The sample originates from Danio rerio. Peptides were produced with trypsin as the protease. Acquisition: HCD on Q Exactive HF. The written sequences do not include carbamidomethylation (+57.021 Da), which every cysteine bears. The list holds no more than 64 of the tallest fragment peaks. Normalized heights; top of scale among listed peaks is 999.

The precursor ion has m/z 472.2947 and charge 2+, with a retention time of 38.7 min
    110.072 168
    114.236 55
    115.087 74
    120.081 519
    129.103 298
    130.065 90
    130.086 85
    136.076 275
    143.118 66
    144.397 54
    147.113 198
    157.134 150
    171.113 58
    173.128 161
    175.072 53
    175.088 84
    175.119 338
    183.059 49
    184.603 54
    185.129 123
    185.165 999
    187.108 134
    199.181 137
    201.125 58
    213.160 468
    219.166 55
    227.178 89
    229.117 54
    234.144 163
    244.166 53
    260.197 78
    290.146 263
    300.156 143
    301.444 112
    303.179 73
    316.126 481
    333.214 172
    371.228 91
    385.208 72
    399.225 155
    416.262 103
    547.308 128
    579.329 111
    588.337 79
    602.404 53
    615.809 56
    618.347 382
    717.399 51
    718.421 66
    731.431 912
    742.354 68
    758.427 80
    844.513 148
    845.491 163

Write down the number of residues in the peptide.
9 residues in total.

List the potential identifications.
VLLADVVSK
Confidence in the match: 0.99

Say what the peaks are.
147.11 -> y1+, 234.14 -> y2+, 333.21 -> y3+, 547.31 -> y5+, 618.35 -> y6+, 731.43 -> y7+, 844.51 -> y8+, 213.16 -> b2+, 129.10 -> y1-H2O+, 130.09 -> y1-NH3+, 185.17 -> a2+, 300.16 -> LAD internal, 385.21 -> ADVV internal, 399.23 -> LADV internal